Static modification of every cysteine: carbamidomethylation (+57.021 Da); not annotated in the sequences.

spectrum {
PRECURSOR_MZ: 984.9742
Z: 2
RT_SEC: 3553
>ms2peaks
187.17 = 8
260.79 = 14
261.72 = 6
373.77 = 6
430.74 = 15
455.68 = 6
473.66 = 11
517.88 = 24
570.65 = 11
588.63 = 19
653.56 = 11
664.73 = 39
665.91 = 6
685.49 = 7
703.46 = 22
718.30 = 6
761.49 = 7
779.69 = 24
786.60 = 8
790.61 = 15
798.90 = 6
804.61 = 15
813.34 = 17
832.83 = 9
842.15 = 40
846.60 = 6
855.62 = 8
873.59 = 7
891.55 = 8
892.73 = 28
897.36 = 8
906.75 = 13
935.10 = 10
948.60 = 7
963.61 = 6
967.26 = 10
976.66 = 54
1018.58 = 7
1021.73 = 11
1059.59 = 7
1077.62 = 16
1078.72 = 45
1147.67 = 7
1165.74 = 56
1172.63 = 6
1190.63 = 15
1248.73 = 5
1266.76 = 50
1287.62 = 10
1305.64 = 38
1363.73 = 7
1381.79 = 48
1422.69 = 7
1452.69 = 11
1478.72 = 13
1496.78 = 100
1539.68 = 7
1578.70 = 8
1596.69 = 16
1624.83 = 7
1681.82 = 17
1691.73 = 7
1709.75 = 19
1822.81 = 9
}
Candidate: TGEGKDDTSGELDFSGLLK (prob. 0.99)
Modified residues: none; Molecular formula: C83H133N21O34; Theoretical neutral mass: 1967.9324 Da; Matched intensity: 74%; Backbone bonds with an ion: 16 of 18; Organism: Pogona vitticeps; Residues the ladder does not order: T1-E3
Fragment assignments: {"y6": 664.73, "y7": 779.69, "y8": 892.73, "y9": 1021.73, "y10": 1078.72, "y11": 1165.74, "y12": 1266.76, "y13": 1381.79, "y14": 1496.78, "y15": 1624.83, "y15++": 813.34, "y16": 1681.82, "b5": 473.66, "b6": 588.63, "b7": 703.46, "b8": 804.61, "b9": 891.55, "b10": 948.60, "b11": 1077.62, "b12": 1190.63, "b13": 1305.64, "b13++": 653.56, "b14": 1452.69, "b15": 1539.68, "b16": 1596.69, "b16++": 798.90, "b17": 1709.75, "b17++": 855.62, "b18": 1822.81, "y11-H2O": 1147.67, "y12-H2O": 1248.73, "y13-H2O": 1363.73, "y14-H2O": 1478.72, "y16-H2O++": 832.83, "y17-H2O++": 897.36, "b7-H2O": 685.49, "b8-H2O": 786.60, "b9-H2O": 873.59, "b11-H2O": 1059.59, "b12-H2O": 1172.63, "b13-H2O": 1287.62, "b16-H2O": 1578.70, "b17-H2O": 1691.73, "y6 isotope": 665.91}

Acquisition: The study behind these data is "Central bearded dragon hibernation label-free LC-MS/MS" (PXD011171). Derived from Pogona vitticeps. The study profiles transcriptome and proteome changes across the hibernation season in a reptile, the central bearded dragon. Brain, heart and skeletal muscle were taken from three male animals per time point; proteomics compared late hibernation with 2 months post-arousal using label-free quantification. The sample was digested using trypsin. Source instrument: Orbitrap Fusion Lumos. MS2 resolution: low (0.5 m/z tolerance).